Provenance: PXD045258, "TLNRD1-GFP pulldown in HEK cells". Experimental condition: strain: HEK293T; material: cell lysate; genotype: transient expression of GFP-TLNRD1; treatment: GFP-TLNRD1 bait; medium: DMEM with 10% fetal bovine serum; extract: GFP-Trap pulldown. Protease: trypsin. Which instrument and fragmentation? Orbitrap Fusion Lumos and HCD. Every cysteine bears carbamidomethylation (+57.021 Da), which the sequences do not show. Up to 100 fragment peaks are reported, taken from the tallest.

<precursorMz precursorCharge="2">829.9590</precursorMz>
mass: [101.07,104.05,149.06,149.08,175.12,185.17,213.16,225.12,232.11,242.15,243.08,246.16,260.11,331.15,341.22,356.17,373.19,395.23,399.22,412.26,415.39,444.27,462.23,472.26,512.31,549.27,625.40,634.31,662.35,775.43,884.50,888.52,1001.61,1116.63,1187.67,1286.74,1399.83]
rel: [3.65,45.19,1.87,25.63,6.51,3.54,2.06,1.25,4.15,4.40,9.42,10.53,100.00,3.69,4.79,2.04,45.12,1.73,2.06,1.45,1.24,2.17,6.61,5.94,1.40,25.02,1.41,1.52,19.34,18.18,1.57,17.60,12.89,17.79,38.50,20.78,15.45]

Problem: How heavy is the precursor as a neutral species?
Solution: (m/z − 1.00728) × 2 = 1657.903 Da.

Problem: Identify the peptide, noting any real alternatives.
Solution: MQLVADLLLLSSEAR, confident, 99%

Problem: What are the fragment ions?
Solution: 101.07: imm(Q), 104.05: imm(M), 175.12: y1+, 185.17: int LV-CO, 213.16: int LV, 232.11: a2+, 242.15: int QL, 243.08: b2-NH3+, 246.16: y2+, 260.11: b2+, 341.22: int QLV, 356.17: b3-NH3+, 373.19: b3+, 412.26: int QLVA, 444.27: a4+, 462.23: y4+, 472.26: b4+, 549.27: y5+, 662.35: y6+, 775.43: y7+, 884.50: b8+, 888.52: y8+, 1001.61: y9+, 1116.63: y10+, 1187.67: y11+, 1286.74: y12+, 1399.83: y13+